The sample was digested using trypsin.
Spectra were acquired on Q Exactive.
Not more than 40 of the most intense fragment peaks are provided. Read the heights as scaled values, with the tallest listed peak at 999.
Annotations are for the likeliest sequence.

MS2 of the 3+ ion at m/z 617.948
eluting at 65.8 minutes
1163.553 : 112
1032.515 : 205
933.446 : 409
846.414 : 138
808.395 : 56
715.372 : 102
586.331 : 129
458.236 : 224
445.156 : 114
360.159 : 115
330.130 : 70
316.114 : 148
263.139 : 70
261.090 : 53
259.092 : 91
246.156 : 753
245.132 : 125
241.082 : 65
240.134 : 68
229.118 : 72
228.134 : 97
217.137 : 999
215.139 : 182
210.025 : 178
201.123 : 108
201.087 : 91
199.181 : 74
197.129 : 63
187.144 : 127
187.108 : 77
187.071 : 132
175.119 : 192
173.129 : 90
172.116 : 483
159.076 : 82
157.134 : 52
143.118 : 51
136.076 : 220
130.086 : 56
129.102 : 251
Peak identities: DA-CO internal at 159.076, y1 at 175.119, DA internal at 187.071, VS internal at 187.108, AE internal at 201.087, LD-CO internal at 201.123, a2 at 217.137, LD internal at 229.118, EE-H2O internal at 241.082, b2 at 245.132, y2 at 246.156, EE internal at 259.092, EM internal at 261.090, DAE internal at 316.114, AEE internal at 330.130, b3 at 360.159, DAEE internal at 445.156, y4 at 458.236, y5 at 586.331, y6 at 715.372, y7 at 846.414, y8 at 933.446, y9 at 1032.515, y10 at 1163.553
Best match: MLDAEEMVSMEKPDAR
Confidence: 0.99
Mods: none | Molecular formula: C75H126N20O28S3 | Theoretical neutral mass: 1850.8213 Da | Intensity explained: 69% | Backbone bonds with an ion: 11 of 15 | Neutral mass: 1850.822 Da